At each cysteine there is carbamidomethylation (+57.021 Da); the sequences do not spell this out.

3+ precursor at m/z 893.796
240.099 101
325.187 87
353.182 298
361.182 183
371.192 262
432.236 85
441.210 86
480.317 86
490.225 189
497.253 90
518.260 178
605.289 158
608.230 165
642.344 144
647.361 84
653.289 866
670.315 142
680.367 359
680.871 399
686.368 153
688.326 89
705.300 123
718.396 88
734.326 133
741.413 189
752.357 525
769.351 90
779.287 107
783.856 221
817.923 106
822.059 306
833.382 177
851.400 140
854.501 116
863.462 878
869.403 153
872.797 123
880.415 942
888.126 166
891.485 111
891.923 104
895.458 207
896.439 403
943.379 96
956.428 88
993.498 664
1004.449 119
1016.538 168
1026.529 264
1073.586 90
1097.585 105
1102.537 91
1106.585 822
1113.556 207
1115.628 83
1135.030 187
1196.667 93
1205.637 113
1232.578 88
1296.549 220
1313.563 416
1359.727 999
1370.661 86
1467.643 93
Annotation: 863.462 y7, 432.236 y7++, 1113.556 y9, 1370.661 y11, 642.344 b6, 741.413 b7, 854.501 b8, 1097.585 b11, 888.126 prec-NH3+++
Candidates: {"LTVQAEVLN[Deamidated]GAVLEQSYPVEYTVR": "probable, 85%", "something unlisted": "unlikely, 15%"}
Modifications: deamidation on N9
Elemental formula: C120H191N29O40
Bonds covered: 7 of 23
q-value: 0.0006
Observed mass: 2678.366 Da
Residues the ladder does not order: L1-E6, N9-A11, V12-L13, E14-Q15, S16-Y17, P18-R24

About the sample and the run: The origin of the sample is Arabidopsis thaliana. Conditions of this sample: extract: IgG bead affinity purification, in-gel tryptic digest. The peptides come from proteins digested with trypsin. Data acquired on maXis.